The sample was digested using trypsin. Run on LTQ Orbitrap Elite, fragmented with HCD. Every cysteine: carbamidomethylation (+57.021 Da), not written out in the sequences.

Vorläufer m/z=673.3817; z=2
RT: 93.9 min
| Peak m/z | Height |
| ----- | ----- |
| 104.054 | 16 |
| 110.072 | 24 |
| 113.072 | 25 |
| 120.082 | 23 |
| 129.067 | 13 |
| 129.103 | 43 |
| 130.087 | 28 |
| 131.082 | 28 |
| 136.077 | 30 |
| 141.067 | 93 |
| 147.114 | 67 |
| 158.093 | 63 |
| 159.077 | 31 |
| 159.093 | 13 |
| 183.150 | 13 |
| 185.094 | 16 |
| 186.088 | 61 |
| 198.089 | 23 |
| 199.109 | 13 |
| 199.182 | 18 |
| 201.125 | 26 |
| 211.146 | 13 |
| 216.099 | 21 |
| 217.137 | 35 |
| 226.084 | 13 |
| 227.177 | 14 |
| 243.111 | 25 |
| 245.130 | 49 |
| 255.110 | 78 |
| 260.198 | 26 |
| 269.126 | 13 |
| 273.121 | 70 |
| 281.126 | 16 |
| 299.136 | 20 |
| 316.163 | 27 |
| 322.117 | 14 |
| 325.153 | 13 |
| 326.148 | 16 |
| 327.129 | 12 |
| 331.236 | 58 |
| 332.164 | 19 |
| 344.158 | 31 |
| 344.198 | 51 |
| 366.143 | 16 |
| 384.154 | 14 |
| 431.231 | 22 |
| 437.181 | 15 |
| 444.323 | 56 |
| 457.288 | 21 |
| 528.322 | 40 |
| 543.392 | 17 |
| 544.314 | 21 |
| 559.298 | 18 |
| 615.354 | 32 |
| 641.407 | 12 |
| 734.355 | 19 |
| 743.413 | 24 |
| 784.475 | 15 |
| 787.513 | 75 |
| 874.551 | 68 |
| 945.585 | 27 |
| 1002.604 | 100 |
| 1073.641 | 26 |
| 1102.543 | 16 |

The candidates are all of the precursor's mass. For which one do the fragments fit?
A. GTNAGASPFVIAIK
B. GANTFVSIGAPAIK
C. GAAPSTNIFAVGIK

A

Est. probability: 0.99
Ion assignments: [(147.114, "y1"), (260.198, "y2"), (331.236, "y3"), (444.323, "y4"), (543.392, "y5"), (787.513, "y7"), (874.551, "y8"), (945.585, "y9"), (1002.604, "y10"), (1073.641, "y11"), (159.077, "b2"), (273.121, "b3"), (344.158, "b4"), (129.103, "y1-H2O"), (130.087, "y1-NH3"), (528.322, "y11-H2O++"), (141.067, "b2-H2O"), (255.110, "b3-H2O"), (326.148, "b4-H2O"), (327.129, "b4-NH3"), (384.154, "b5-NH3"), (131.082, "a2"), (316.163, "a4"), (129.067, "internal-AG"), (158.093, "internal-NA-CO"), (185.094, "internal-SP"), (186.088, "internal-NA"), (198.089, "internal-TN-H2O"), (216.099, "internal-TN"), (217.137, "internal-PF-CO"), (243.111, "internal-NAG"), (245.130, "internal-PF"), (332.164, "internal-SPF"), (344.198, "internal-PFV"), (431.231, "internal-SPFV"), (641.407, "internal-PFVIAI"), (120.082, "imm(F)")]